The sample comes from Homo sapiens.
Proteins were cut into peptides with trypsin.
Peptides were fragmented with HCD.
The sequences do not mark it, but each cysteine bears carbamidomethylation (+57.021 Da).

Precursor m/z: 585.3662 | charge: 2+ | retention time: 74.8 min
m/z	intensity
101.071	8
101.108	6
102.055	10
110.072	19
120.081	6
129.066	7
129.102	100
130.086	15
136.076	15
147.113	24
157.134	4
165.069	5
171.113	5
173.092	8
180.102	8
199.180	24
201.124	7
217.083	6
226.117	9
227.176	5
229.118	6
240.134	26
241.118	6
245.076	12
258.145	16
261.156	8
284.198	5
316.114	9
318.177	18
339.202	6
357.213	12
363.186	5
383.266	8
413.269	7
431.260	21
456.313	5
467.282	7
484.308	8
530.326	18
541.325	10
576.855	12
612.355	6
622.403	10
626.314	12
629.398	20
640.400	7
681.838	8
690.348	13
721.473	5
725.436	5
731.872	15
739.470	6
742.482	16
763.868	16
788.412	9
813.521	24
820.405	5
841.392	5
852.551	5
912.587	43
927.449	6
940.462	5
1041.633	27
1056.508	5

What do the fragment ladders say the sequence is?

From precursor m/z 585.3662 and charge 2+, the neutral mass comes to 1168.718 Da.

y-ion series, C-terminus onward, starting at 19.018 (water plus a proton):
y1 147.113: +128.095 = K
y2 261.156: +114.043 = N
y3 318.177: +57.021 = G
y4 431.260: +113.083 = L/I
y5 530.326: +99.066 = V
y6 629.398: +99.072 = V
y7 742.482: +113.084 = L/I
y8 813.521: +71.039 = A
y9 912.587: +99.066 = V
y10 1041.633: +129.046 = E
The last y ion falls 128.09 short of MH+, which corresponds to K

b ions in order from the N-terminus, measured from a proton (1.007):
b2 258.145: +257.138 = a gap that fits E + K, or R + T (order open)
b3 357.213: +99.068 = V
b ion 640.400: +283.187 = unidentified residues
b ion 739.470: +99.070 = V
b ion 852.551: +113.081 = L/I
From the last b ion to the whole peptide (MH+, less water): 299.16 = a gap that fits L/I + W (order open)

The match is KEVAIVVLGNK (calculated mass 1168.718 Da). These steps cannot tell L from I.

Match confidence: 99%
Fragment assignments: y1 = 147.113; y2 = 261.156; y3 = 318.177; y4 = 431.260; y5 = 530.326; y6 = 629.398; y7 = 742.482; y8 = 813.521; y9 = 912.587; y10 = 1041.633; b2 = 258.145; b3 = 357.213; b6 = 640.400; b7 = 739.470; b8 = 852.551; y1-H2O = 129.102; y1-NH3 = 130.086; b2-H2O = 240.134; b2-NH3 = 241.118; b3-H2O = 339.202; a1 = 101.108; parent-NH3²⁺ = 576.855; int. VA = 171.113; int. EV-CO = 201.124; int. EV = 229.118; int. VAI = 284.198; int. VAIV = 383.266; imm. E = 102.055